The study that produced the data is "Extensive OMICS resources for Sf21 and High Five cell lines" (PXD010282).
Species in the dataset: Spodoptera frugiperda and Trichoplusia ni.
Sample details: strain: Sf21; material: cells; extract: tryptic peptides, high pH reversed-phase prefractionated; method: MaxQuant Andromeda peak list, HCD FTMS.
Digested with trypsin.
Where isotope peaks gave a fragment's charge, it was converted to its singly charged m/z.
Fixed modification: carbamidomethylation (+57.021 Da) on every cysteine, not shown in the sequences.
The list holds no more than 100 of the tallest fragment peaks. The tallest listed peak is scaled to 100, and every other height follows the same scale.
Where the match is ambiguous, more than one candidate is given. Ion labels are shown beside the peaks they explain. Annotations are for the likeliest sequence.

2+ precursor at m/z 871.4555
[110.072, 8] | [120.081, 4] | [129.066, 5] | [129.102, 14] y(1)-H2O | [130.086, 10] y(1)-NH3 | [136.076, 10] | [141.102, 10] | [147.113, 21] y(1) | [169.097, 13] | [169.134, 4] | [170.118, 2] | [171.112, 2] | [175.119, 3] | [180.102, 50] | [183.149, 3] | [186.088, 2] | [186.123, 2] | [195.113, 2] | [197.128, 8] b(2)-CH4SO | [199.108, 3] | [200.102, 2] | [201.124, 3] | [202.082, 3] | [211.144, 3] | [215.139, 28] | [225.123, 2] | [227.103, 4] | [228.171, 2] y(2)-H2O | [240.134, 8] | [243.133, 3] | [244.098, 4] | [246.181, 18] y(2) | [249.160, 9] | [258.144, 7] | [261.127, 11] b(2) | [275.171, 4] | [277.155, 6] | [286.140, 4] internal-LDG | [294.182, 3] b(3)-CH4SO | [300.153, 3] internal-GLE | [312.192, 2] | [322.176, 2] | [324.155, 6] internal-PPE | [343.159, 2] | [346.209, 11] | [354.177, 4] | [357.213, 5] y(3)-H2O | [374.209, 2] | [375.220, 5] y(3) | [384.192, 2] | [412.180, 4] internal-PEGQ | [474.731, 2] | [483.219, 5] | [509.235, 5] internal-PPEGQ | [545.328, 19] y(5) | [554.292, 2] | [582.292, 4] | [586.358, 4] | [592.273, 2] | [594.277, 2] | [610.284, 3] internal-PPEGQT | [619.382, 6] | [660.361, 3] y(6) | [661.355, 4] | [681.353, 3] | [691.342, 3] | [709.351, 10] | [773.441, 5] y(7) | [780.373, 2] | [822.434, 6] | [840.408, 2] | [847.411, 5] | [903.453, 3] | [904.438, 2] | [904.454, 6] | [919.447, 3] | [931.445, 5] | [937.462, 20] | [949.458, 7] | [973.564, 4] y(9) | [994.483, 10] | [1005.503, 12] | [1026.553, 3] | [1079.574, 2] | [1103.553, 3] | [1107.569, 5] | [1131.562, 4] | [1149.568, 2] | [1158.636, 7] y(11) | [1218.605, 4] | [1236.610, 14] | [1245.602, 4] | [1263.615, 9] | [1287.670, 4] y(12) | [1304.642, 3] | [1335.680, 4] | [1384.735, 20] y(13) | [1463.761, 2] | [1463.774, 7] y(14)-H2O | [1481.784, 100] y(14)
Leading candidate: LM[Oxidation]PPEGQTVLDGLEVK (confidence 0.99)
Mods: oxidation on M2
Elemental formula: C76H128N18O26S
Monoisotopic mass: 1740.8968 Da
Precursor error: -0.2 ppm
Bonds covered: 11 of 15
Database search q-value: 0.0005
Precursor neutral mass: 1740.896 Da
Residues the ladder does not order: L1-M2, G6-Q7, T8-V9, G12-L13